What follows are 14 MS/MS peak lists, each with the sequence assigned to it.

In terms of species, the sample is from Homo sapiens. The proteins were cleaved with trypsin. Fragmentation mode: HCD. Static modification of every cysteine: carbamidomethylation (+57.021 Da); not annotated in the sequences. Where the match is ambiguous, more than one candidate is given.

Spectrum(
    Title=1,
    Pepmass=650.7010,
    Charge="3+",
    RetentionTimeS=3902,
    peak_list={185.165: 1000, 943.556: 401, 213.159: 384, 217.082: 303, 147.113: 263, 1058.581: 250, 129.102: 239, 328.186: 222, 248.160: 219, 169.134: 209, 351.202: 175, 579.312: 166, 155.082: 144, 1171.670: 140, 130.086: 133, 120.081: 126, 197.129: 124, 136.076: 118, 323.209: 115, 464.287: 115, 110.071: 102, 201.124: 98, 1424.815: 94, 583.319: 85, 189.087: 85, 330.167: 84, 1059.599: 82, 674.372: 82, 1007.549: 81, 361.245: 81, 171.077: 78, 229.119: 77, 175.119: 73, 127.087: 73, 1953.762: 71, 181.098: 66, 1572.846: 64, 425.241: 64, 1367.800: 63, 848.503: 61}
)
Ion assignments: 147.113 -> y1, 248.160 -> y2, 361.245 -> y3, 674.372 -> y6, 943.556 -> y8, 1058.581 -> y9, 1171.670 -> y10, 1367.800 -> y12, 1424.815 -> y13, 213.159 -> b2, 328.186 -> b3, 1007.549 -> b10, 129.102 -> y1-H2O, 130.086 -> y1-NH3, 1572.846 -> b15-NH3, 185.165 -> a2, 127.087 -> internal-PG-CO, 155.082 -> internal-PG, 169.134 -> internal-PV-CO, 189.087 -> internal-DT-CO, 197.129 -> internal-PV, 201.124 -> internal-LD-CO, 217.082 -> internal-DT, 229.119 -> internal-LD, 330.167 -> internal-LDT, 351.202 -> internal-PGPV, 425.241 -> internal-PVLN(+0.98), 464.287 -> internal-PGPVL, 579.312 -> internal-PGPVLN(+0.98)
Candidate: VLDTPGPVLN(+0.98)LRPTDITK
How sure: 99%
Cleavages seen: 11 of 17
Residues whose order the peaks leave open: V1-L2, T4-P5, P7-V8, L11-R12, P13-D15

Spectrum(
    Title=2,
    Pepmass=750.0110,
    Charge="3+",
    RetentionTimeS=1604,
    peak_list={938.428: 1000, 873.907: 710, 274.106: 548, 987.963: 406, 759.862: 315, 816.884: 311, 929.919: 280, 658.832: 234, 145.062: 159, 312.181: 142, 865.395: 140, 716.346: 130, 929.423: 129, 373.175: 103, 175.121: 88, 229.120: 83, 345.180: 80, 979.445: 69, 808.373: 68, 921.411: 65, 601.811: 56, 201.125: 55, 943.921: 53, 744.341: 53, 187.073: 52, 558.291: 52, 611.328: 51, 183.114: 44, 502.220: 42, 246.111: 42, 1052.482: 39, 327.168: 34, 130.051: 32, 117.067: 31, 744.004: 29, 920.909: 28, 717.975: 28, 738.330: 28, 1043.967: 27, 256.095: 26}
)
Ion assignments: 175.121 -> y1, 312.181 -> y2, 611.328 -> y5, 558.291 -> y9^2, 601.811 -> y10^2, 658.832 -> y11^2, 716.346 -> y12^2, 759.862 -> y13^2, 816.884 -> y14^2, 873.907 -> y15^2, 938.428 -> y16^2, 987.963 -> y17^2, 1052.482 -> y18^2, 145.062 -> b2, 274.106 -> b3, 373.175 -> b4, 502.220 -> b5, 808.373 -> y14-NH3^2, 865.395 -> y15-NH3^2, 929.423 -> y16-H2O^2, 929.919 -> y16-NH3^2, 979.445 -> y17-NH3^2, 1043.967 -> y18-NH3^2, 256.095 -> b3-H2O, 117.067 -> a2, 246.111 -> a3, 345.180 -> a4, 744.004 -> precursor-H2O^3, 744.341 -> precursor-NH3^3, 187.073 -> internal-GE, 201.125 -> internal-EV-CO, 229.120 -> internal-EV
Candidate: SGEVENNSDNSGRYQGLEHR
How sure: 99%
Cleavages seen: 13 of 19
Residues whose order the peaks leave open: S1-G2, G12-Q15, G16-E18

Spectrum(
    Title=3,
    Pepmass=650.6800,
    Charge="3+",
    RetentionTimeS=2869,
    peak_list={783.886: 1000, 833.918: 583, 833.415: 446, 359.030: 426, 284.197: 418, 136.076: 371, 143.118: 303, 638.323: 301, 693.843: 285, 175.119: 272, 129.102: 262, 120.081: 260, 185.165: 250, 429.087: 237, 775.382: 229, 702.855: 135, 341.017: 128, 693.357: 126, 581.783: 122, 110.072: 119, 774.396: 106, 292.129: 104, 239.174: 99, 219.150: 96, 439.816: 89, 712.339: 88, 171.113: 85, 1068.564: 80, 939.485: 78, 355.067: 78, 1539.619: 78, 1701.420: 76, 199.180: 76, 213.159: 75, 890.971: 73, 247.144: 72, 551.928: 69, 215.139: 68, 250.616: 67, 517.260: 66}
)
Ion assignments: 175.119 -> y1, 517.260 -> y8^2, 581.783 -> y9^2, 638.323 -> y10^2, 783.886 -> y12^2, 833.415 -> y13^2, 171.113 -> b2, 284.197 -> b3, 774.396 -> y6-NH3, 693.357 -> y11-H2O^2, 693.843 -> y11-NH3^2, 775.382 -> y12-NH3^2, 143.118 -> a2, 185.165 -> internal-IV-CO, 213.159 -> internal-IV, 292.129 -> internal-YQ, 120.081 -> immonium F, 136.076 -> immonium Y, 833.918 -> y13^2 M+1
Candidate: GLIVYQLENQPSEFRR picked at isotope +1
How sure: 90%
Cleavages seen: 7 of 15
Residues whose order the peaks leave open: G1-L2, Y5-Q6, N9-R15

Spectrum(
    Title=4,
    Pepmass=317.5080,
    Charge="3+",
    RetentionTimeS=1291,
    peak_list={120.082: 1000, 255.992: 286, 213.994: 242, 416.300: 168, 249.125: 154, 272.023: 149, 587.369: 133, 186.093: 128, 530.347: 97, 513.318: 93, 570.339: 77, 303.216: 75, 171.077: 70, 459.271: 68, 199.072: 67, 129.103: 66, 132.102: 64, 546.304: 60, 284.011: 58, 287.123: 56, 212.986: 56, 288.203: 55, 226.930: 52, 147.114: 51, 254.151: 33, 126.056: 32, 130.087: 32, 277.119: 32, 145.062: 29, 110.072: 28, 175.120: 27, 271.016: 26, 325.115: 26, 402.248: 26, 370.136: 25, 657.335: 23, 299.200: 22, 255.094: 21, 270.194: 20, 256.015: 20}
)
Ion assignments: 147.114 -> y1, 303.216 -> y2, 416.300 -> y3, 530.347 -> y4, 587.369 -> y5, 277.119 -> b2, 129.103 -> y1-H2O, 130.087 -> y1-NH3, 513.318 -> y4-NH3, 570.339 -> y5-NH3, 249.125 -> a2, 145.062 -> internal-SG, 270.194 -> internal-LR, 120.082 -> immonium F
Candidate: FESGNLRK
How sure: 99%
Cleavages seen: 6 of 7
Residues whose order the peaks leave open: F1-E2

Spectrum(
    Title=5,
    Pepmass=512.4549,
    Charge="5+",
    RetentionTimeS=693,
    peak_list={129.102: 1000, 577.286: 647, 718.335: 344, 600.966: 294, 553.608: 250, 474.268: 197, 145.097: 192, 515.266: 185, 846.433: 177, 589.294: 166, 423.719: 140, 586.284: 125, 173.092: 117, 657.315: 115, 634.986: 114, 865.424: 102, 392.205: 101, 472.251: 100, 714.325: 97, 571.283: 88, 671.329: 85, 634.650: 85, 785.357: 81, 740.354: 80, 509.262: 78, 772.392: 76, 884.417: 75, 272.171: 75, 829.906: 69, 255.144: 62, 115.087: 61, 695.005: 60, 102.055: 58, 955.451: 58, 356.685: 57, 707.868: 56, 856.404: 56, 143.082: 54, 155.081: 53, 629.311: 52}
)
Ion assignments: 272.171 -> y2, 474.268 -> y4, 589.294 -> y5, 718.335 -> y6, 846.433 -> y7, 423.719 -> y7^2, 707.868 -> y13^2, 472.251 -> y13^3, 772.392 -> y14^2, 515.266 -> y14^3, 829.906 -> y15^2, 553.608 -> y15^3, 865.424 -> y16^2, 577.286 -> y16^3, 600.966 -> y17^3, 634.650 -> y18^3, 586.284 -> b6, 657.315 -> b7, 255.144 -> y2-NH3, 571.283 -> y5-H2O, 740.354 -> b8-H2O, 115.087 -> internal-AA-CO, 143.082 -> internal-AA, 145.097 -> internal-AT-CO, 155.081 -> internal-AT-H2O, 173.092 -> internal-AT, 102.055 -> immonium E, 634.986 -> y18^3 M+1
Candidate: AKEEAGATAADEGRGQAVKEDTTPR
How sure: 98%
Cleavages seen: 12 of 24
Residues whose order the peaks leave open: A1-G6, G13-V18, P24-R25

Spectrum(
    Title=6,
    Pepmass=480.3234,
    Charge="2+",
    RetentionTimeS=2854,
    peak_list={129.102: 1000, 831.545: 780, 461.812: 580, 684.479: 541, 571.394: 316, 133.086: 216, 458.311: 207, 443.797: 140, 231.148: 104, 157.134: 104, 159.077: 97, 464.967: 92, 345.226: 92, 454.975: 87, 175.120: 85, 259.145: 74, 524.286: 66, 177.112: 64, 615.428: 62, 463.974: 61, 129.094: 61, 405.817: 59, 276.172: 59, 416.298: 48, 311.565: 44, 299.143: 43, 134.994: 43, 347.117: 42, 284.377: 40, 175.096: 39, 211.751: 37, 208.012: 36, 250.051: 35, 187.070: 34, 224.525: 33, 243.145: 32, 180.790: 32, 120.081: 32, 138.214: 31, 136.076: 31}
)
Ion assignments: 175.120 -> y1, 345.226 -> y3, 458.311 -> y4, 571.394 -> y5, 684.479 -> y6, 831.545 -> y7, 276.172 -> b2, 615.428 -> b5, 259.145 -> b2-NH3, 120.081 -> immonium F
Candidate: KFLLLGLR
How sure: 99%
Cleavages seen: 6 of 7
Residues whose order the peaks leave open: G6-L7

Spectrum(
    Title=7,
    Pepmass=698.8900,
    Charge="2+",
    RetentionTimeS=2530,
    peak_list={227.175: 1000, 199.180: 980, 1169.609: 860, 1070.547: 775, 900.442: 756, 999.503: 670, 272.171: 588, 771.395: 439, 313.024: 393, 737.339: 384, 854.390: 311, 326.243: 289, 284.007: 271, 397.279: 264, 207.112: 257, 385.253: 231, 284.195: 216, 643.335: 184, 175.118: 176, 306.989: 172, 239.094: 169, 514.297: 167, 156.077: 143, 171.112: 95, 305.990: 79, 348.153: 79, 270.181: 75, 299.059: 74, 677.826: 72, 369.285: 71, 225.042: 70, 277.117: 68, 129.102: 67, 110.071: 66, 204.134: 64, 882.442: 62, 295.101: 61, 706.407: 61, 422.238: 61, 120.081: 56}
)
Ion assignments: 175.118 -> y1, 272.171 -> y2, 385.253 -> y3, 514.297 -> y4, 643.335 -> y5, 771.395 -> y6, 900.442 -> y7, 999.503 -> y8, 1070.547 -> y9, 1169.609 -> y10, 227.175 -> b2, 326.243 -> b3, 397.279 -> b4, 199.180 -> a2, 369.285 -> a4, 171.112 -> internal-VA, 270.181 -> internal-VAV, 284.195 -> internal-IVA
Candidate: LIVAVEQEEIPR picked at isotope +1
How sure: 90%
Cleavages seen: 10 of 11
Residues whose order the peaks leave open: none

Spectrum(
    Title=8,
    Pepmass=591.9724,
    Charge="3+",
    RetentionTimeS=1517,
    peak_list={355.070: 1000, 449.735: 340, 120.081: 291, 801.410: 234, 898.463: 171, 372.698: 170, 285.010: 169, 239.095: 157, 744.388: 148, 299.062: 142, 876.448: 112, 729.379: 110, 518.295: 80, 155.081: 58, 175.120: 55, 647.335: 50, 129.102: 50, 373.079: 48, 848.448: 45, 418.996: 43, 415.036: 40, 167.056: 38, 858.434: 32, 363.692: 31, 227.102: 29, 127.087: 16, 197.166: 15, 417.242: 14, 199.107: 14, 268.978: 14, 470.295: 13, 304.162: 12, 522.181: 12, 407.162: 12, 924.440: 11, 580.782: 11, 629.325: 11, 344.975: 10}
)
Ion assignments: 175.120 -> y1, 304.162 -> y2, 417.242 -> y3, 518.295 -> y4, 647.335 -> y5, 744.388 -> y6, 372.698 -> y6^2, 801.410 -> y7, 898.463 -> y8, 449.735 -> y8^2, 470.295 -> b4, 729.379 -> b7, 876.448 -> b8, 629.325 -> y5-H2O, 363.692 -> y6-H2O^2, 858.434 -> b8-H2O, 848.448 -> a8, 127.087 -> internal-PG-CO, 155.081 -> internal-PG, 199.107 -> internal-PE-CO, 227.102 -> internal-PE, 120.081 -> immonium F
Candidate: KIIDSN(+0.98)GFPGPETLER
How sure: 99%
Cleavages seen: 10 of 15
Residues whose order the peaks leave open: K1-D4, S5-G7

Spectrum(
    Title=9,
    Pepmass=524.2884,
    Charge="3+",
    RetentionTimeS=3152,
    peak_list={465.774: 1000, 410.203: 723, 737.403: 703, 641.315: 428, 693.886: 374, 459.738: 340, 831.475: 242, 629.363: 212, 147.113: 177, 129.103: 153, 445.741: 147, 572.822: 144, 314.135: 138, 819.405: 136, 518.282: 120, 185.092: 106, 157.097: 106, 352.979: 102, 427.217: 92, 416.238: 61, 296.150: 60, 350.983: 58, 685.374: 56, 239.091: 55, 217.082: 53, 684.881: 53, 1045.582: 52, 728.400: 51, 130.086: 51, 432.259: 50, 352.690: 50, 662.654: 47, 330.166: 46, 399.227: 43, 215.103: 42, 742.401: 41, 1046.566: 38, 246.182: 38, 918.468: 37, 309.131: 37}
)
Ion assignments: 147.113 -> y1, 246.182 -> y2, 432.259 -> y3, 831.475 -> y7, 416.238 -> y7^2, 465.774 -> y8^2, 572.822 -> y10^2, 629.363 -> y11^2, 693.886 -> y12^2, 737.403 -> y13^2, 185.092 -> b2, 314.135 -> b3, 427.217 -> b4, 641.315 -> b6, 129.103 -> y1-H2O, 130.086 -> y1-NH3, 684.881 -> y12-H2O^2, 685.374 -> y12-NH3^2, 728.400 -> y13-H2O^2, 157.097 -> a2, 399.227 -> a4, 518.282 -> precursor-H2O^3, 215.103 -> internal-VD, 217.082 -> internal-SE, 330.166 -> internal-SEI
Candidate: PSEIVDVGDKVWVK
How sure: 99%
Cleavages seen: 9 of 13
Residues whose order the peaks leave open: V5-D6, G8-V11

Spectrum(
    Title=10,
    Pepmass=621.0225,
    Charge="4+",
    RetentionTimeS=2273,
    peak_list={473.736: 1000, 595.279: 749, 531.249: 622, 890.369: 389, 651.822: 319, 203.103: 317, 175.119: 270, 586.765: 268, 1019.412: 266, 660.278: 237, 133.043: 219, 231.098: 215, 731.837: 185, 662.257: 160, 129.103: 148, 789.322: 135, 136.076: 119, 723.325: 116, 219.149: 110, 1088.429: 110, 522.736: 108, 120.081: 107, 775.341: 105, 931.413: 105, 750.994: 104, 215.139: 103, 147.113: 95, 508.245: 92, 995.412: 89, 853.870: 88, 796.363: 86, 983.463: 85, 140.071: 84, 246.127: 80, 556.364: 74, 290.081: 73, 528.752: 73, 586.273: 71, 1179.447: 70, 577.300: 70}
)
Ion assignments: 175.119 -> y1, 473.736 -> y8^2, 531.249 -> y9^2, 595.279 -> y10^2, 651.822 -> y11^2, 731.837 -> y12^2, 796.363 -> y13^2, 853.870 -> y14^2, 750.994 -> y18^3, 231.098 -> b2, 662.257 -> b5, 775.341 -> b6, 890.369 -> b7, 1019.412 -> b8, 1179.447 -> b9, 931.413 -> b15^2, 522.736 -> y9-NH3^2, 586.765 -> y10-NH3^2, 723.325 -> y12-NH3^2, 203.103 -> a2, 290.081 -> internal-EC, 133.043 -> immonium C(cam)
Candidate: TECRDIDECLQN(+0.98)GRICNNGR
How sure: 99%
Cleavages seen: 11 of 19
Residues whose order the peaks leave open: T1-E2, C3-D5, G13-I15, C16-G19

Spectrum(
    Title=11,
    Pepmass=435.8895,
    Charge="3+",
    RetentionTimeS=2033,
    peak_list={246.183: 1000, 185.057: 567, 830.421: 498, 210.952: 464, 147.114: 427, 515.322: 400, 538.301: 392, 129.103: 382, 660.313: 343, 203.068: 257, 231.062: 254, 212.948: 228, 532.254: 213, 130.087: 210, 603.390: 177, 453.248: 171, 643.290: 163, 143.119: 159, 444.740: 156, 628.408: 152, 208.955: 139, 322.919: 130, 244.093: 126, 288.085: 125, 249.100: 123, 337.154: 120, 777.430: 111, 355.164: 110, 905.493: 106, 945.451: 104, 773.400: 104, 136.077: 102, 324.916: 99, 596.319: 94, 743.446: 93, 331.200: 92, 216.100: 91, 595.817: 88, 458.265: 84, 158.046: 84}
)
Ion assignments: 147.114 -> y1, 246.183 -> y2, 458.265 -> y4, 777.430 -> y6, 905.493 -> y7, 453.248 -> y7^2, 538.301 -> y9^2, 595.817 -> y10^2, 231.062 -> b2, 288.085 -> b3, 945.451 -> b8, 129.103 -> y1-H2O, 130.087 -> y1-NH3, 444.740 -> y7-NH3^2, 203.068 -> a2, 532.254 -> internal-YRPD, 136.077 -> immonium Y, 596.319 -> y10^2 M+1
Candidate: DDGLQYRPDVK
How sure: 99%
Cleavages seen: 9 of 10
Residues whose order the peaks leave open: Y6-R7

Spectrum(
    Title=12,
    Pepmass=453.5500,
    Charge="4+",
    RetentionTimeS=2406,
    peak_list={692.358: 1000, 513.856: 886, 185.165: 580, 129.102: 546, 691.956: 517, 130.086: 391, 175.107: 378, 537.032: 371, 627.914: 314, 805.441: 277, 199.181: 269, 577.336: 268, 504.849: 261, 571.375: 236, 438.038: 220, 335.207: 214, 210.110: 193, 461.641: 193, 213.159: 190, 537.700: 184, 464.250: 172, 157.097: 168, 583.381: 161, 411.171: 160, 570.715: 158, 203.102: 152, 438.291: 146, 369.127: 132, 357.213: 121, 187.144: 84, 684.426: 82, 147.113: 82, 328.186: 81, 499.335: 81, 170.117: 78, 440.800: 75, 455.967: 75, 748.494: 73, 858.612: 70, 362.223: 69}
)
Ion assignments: 147.113 -> y1, 858.612 -> y7, 513.856 -> y9^2, 571.375 -> y10^2, 627.914 -> y11^2, 691.956 -> y12^2, 461.641 -> y12^3, 748.494 -> y13^2, 499.335 -> y13^3, 537.032 -> y14^3, 570.715 -> y15^3, 203.102 -> b2, 129.102 -> y1-H2O, 130.086 -> y1-NH3, 504.849 -> y9-H2O^2, 175.107 -> a2, 357.213 -> internal-KID
Candidate: TTLIKIDPALKIKTKK
How sure: 99%
Cleavages seen: 9 of 15
Residues whose order the peaks leave open: P8-A9, L10-K15

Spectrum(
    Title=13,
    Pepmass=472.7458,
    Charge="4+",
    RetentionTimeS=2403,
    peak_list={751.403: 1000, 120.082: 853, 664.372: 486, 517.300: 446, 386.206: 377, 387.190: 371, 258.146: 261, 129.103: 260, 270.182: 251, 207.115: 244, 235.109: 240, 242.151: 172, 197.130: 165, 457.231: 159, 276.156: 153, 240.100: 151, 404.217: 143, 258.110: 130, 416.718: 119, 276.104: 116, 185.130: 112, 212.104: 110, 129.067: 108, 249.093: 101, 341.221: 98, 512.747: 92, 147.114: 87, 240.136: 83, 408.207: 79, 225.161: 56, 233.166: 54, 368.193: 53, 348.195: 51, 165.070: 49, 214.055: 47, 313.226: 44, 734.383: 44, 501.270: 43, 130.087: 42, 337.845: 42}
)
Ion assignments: 147.114 -> y1, 276.156 -> y2, 404.217 -> y3, 517.300 -> y4, 664.372 -> y5, 751.403 -> y6, 129.103 -> b2^2, 501.270 -> b4, 512.747 -> b8^2, 130.087 -> y1-NH3, 258.146 -> y2-H2O, 386.206 -> y3-H2O, 387.190 -> y3-NH3, 734.383 -> y6-NH3, 207.115 -> internal-SF-CO, 235.109 -> internal-SF, 240.100 -> internal-QE-H2O, 242.151 -> internal-QI, 249.093 -> internal-TM(+15.99), 258.110 -> internal-QE, 276.104 -> internal-M(+15.99)Q, 348.195 -> internal-ISF, 120.082 -> immonium F
Candidate: KKEDFTM(+15.99)QISFLQEK
How sure: 99%
Cleavages seen: 9 of 14
Residues whose order the peaks leave open: E3-D4, F5-Q8

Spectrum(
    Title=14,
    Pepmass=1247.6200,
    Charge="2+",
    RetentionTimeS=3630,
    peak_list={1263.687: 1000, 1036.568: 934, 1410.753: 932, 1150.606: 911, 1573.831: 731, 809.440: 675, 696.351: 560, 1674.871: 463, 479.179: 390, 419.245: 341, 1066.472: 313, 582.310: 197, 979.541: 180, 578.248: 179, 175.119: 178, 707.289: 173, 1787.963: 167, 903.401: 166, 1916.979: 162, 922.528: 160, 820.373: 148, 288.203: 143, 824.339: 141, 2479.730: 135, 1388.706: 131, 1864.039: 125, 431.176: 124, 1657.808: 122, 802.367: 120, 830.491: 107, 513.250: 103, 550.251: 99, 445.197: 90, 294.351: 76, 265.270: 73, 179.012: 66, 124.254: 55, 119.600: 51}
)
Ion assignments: 175.119 -> y1, 288.203 -> y2, 419.245 -> y3, 582.310 -> y4, 696.351 -> y5, 809.440 -> y6, 922.528 -> y7, 979.541 -> y8, 1036.568 -> y9, 1150.606 -> y10, 1263.687 -> y11, 1410.753 -> y12, 1573.831 -> y13, 1674.871 -> y14, 1787.963 -> y15, 1916.979 -> y16, 479.179 -> b4, 578.248 -> b5, 707.289 -> b6, 820.373 -> b7, 802.367 -> b7-H2O, 903.401 -> b8-H2O, 1066.472 -> b9-H2O, 550.251 -> a5, 431.176 -> internal-DTDV, 445.197 -> internal-TDVE
Candidate: FDTDVELTYFLNGGILNYMIR
How sure: 99%
Cleavages seen: 17 of 20
Residues whose order the peaks leave open: F1-D4